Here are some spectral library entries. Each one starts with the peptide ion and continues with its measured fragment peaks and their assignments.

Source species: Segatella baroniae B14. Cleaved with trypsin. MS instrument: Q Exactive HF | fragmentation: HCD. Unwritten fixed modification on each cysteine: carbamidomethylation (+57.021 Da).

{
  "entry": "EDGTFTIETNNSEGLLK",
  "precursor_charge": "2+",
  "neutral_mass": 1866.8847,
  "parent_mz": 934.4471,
  "Mz": [1465.751,1448.731,1318.684,1301.660,1300.674,1217.635,1200.614,1104.551,1086.542,975.509,958.466,941.435,925.423,875.452,874.462,828.328,760.420,746.333,728.325,700.329,651.255,646.377,633.250,617.293,615.239,599.275,597.227,581.255,559.345,532.203,522.219,514.191,505.197,504.207,487.184,486.195,468.175,430.302,403.149,389.181,385.135,367.124,358.122,357.140,349.113,344.196,339.129,321.119,302.097,288.134,284.087,277.118,274.103,260.197,256.092,249.123,245.076,231.114,227.066,221.128,187.144,147.113,131.081,129.102],
  "relInt": [23,4,59,7,6,54,5,100,15,55,7,4,4,4,21,4,11,7,9,5,4,12,21,4,26,4,7,4,9,11,5,8,4,13,8,13,5,22,12,6,33,27,4,7,6,3,12,5,4,5,5,3,5,9,8,9,4,5,9,5,4,6,4,3],
  "ann": ["y13","y13-NH3","y12","y12-NH3","y12-H2O","y11","y11-NH3","y10","y10-H2O","y9","","","","","y8","","y7","b7-H2O","","","b6","y6","b6-H2O","","","","","","y5","b5-H2O","","","","","","","","y4","b4","","b4-H2O","","","","","","","","b3","","b3-H2O","","a3","y2","","int(TF)","b2","int(TF-H2O)","b2-H2O","int(TF-CO)","","y1","","y1-H2O"]
}
Confidence: 99%

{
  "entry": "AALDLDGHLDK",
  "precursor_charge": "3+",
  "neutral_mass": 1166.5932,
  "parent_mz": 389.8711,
  "Mz": [912.441,895.431,894.438,797.414,779.401,766.336,684.331,666.394,651.309,623.314,579.351,569.304,538.225,536.282,534.269,515.329,513.271,512.282,510.231,508.286,456.724,447.719,423.198,416.288,402.246,399.210,395.203,375.223,366.177,350.170,342.669,317.218,310.114,308.172,300.155,285.156,262.139,260.197,251.149,251.103,235.107,229.118,204.134,201.123,195.088,185.128,183.113,175.119,175.087,173.128,157.133,147.113,143.081,136.076,130.086,130.065,129.102,120.081,115.087,110.072,104.053,88.040,86.097,84.081],
  "relInt": [25,2,4,19,2,6,37,9,10,3,5,23,16,4,2,6,3,4,5,2,8,2,15,2,4,9,4,8,2,3,3,7,10,4,5,3,7,2,3,2,7,19,5,49,4,6,11,3,2,5,23,13,23,6,8,2,9,5,48,6,5,3,100,10],
  "ann": ["y8","","y8-H2O","y7","y7-H2O","","y6","","","","","y5","","","","","y9++","y4","","","y8++","y8-H2O++","int(LDGH)","","","y7++","","y3","int(HLD)","","y6++","","int(DGH)","int(GHL)","int(ALD)","y5++","y2","","int(HL)","","","int(LD)","","int(LD-CO)","int(GH)","int(AL)","","","","","int(AL-CO)","y1","b2","","y1-NH3","","y1-H2O","","a2","Imm-H","","Imm-D","Imm-L/I","Imm-K-NH3"]
}
Confidence: 99%

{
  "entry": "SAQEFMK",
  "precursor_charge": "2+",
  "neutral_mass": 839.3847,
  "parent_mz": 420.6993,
  "Mz": [753.361,682.323,676.289,665.298,664.313,554.265,536.256,518.207,443.194,425.221,416.179,405.177,388.149,387.166,377.186,368.670,360.156,332.659,329.145,287.136,278.153,277.118,260.142,258.109,251.123,249.124,241.082,240.098,234.145,230.114,221.093,216.138,207.112,200.103,183.077,176.103,175.119,159.077,147.113,147.045,141.066,136.076,131.082,130.086,129.102,120.081,119.049,115.087,113.071,110.071,104.053,102.055,101.108,101.071,89.072,87.056,86.097,86.061,84.081,84.045,72.081,70.066,70.029,60.045],
  "relInt": [4,11,2,18,6,12,5,2,2,14,1,9,8,5,1,2,4,10,2,2,17,4,2,8,2,2,2,3,2,1,1,2,1,5,2,2,3,31,29,2,1,22,100,13,17,14,1,1,2,2,6,1,1,17,2,10,8,2,14,8,4,3,1,20],
  "ann": ["y6","y5","","y5-NH3","y5-H2O","y4","y4-H2O","","","y3","b4","int(QEF)","","int(QEF-H2O)","y6++","y6-NH3++","","y5-H2O++","int(AQE)","b3","y2","int(EF)","y2-H2O","int(QE)","","int(EF-CO)","","int(QE-H2O)","","int(QE-CO)","","","","int(AQ)","","","","b2","y1","","b2-H2O","","a2","y1-NH3","y1-H2O","Imm-F","","","","","Imm-M","Imm-E","Imm-K","Imm-Q","","","","","Imm-K-NH3","Imm-E-H2O","","","","a1"]
}
Confidence: 99%